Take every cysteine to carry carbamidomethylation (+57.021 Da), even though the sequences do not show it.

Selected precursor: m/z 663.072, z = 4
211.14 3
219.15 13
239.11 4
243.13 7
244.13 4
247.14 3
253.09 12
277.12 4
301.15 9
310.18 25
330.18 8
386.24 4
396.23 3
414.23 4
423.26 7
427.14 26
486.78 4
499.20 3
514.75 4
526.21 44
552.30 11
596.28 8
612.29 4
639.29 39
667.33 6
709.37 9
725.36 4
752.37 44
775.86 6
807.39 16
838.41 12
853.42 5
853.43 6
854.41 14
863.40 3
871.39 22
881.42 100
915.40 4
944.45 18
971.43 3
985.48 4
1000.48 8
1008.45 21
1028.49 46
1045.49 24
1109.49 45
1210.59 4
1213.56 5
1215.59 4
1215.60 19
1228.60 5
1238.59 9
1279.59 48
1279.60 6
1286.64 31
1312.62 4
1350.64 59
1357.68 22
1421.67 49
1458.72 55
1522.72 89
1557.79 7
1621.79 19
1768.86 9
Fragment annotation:
mz,ion
310.18,y2
423.26,y3
552.30,y4
667.33,y5
871.39,y7
1008.45,y8
1109.49,y9
1279.60,y11
1350.64,y12
1421.67,y13
1522.72,y14
1621.79,y15
1768.86,y16
427.14,b3
526.21,b4
639.29,b5
752.37,b6
881.42,b7
1028.49,b8
514.75,b8²⁺
1228.60,b10
807.39,y7-CH4SO
944.45,y8-CH4SO
1045.49,y9-CH4SO
1215.60,y11-CH4SO
1286.64,y12-CH4SO
1357.68,y13-CH4SO
1458.72,y14-CH4SO
1557.79,y15-CH4SO
1210.59,b10-H2O
853.43,a7
219.15,int(FV-CO)
239.11,int(TH)
243.13,int(LE)
244.13,int(TAA)
247.14,int(FV)
277.12,int(EF)
301.15,int(TAAG)
Ranking:
1. (carb)-DHMVLLEFVTAAGITHGM(ox)DELYK [0.40]

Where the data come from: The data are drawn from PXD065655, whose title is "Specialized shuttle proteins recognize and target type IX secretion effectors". The origin of the sample is Flavobacterium johnsoniae. Conditions of this sample: strain: CJ1827 (streptomycin-resistant derivative of ATCC 17061); material: cell lysate; medium: Casitone Yeast Extract (CYE); extract: anti-GFP co-immunoprecipitation after DSSO cross-linking. The protein sample was treated with trypsin for digestion. The instrument in this experiment was Q Exactive Plus. Where isotope peaks gave a fragment's charge, it was converted to its singly charged m/z.